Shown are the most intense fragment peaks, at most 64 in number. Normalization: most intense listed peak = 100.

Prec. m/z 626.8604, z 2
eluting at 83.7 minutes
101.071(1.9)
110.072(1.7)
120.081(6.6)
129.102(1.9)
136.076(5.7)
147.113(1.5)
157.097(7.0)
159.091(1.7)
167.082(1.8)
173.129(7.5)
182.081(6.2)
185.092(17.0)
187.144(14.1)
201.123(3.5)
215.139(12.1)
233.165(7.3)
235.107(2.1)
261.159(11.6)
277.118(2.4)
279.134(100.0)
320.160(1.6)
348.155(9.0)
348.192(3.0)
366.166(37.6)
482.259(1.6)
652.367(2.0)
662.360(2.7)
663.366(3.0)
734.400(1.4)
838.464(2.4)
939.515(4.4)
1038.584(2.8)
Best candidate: TLVTSVAVSTFK
ID confidence: 95%
Other candidates: nothing close
Elemental formula: C57H97N13O18
Calculated mass: 1251.7075 Da
Intensity explained: 17%
Bonds covered: 6 of 11
Measured neutral mass: 1251.706 Da
Order not shown by the fragments: T1-L2, S5-V6, A7-V8, S9-F11
Peak annotations:
mz,ion
147.113,y1
482.259,y4
652.367,y6
838.464,y8
939.515,y9
1038.584,y10
215.139,b2
129.102,y1-H2O
187.144,a2
120.081,imm(F)

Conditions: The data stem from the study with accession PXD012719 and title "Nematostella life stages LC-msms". The sample analysed here came from Nematostella vectensis. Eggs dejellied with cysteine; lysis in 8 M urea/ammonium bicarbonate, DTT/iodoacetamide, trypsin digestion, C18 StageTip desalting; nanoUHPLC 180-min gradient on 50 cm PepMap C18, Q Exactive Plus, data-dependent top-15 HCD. enzyme=trypsin. Fragmentation was done with HCD.